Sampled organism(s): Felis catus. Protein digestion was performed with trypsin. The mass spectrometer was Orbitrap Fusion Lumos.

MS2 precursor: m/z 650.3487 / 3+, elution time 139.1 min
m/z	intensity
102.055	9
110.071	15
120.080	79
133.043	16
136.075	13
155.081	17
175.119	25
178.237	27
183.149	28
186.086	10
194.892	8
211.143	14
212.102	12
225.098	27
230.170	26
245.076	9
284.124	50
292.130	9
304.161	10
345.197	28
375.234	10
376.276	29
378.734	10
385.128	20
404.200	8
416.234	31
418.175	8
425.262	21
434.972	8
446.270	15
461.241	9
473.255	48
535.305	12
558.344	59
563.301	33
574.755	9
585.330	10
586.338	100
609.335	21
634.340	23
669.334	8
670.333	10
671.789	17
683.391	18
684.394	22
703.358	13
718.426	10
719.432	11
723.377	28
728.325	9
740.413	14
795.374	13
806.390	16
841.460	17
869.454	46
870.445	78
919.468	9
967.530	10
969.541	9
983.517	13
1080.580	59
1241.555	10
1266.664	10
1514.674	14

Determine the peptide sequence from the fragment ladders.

The precursor sits at m/z 650.3487 with charge 3+, so the neutral mass is 1948.024 Da.

y ions, from the C-terminus, starting at water plus a proton (19.018):
y1 175.119: +156.101 = R
y3 375.234: +200.115 = a gap consistent with L/I + S, or T + V
y4 446.270: +71.036 = A
y5 609.335: +163.065 = Y
y6 723.377: +114.042 = N
y7 870.445: +147.068 = F
y9 1080.580: +210.135 = a gap consistent with L/I + P
Whole peptide (MH+) minus the last y ion: 868.45 = residues left unassigned

b ions, from the N-terminus, starting at a proton (1.007):
b? 416.234: +415.227 = a gap consistent with W, or A + D, or E + G, after taking off the terminal +229.16
b? 473.255: +57.021 = G
b? 586.338: +113.083 = L/I
b? 683.391: +97.053 = P
b? 740.413: +57.022 = G
b? 869.454: +129.041 = E

So far the sequence reads [gap 415.227]GLPGE[gap 210.135]FNYA[gap 200.115]R, with masses in place of the unread parts. L is written for L/I.

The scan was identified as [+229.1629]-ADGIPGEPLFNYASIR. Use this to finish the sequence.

415.227 Da is [+229.1629]-AD, whose residues add up to 415.227.
210.135 Da is PL, whose residues add up to 210.137.
200.115 Da is SI, whose residues add up to 200.116.
Total: 1948.026 Da calculated, 1948.024 Da from the precursor.

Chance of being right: 99%
Peak annotations: 175.119 y1, 375.234 y3, 446.270 y4, 609.335 y5, 723.377 y6, 870.445 y7, 1080.580 y9, 416.234 b2, 473.255 b3, 586.338 b4, 683.391 b5, 740.413 b6, 869.454 b7, 558.344 a4, 841.460 a7, 155.081 PG internal, 183.149 IP-CO internal, 211.143 IP internal, 284.124 PGE internal, 102.055 immonium E, 120.080 immonium F, 136.075 immonium Y, 230.170 tag ion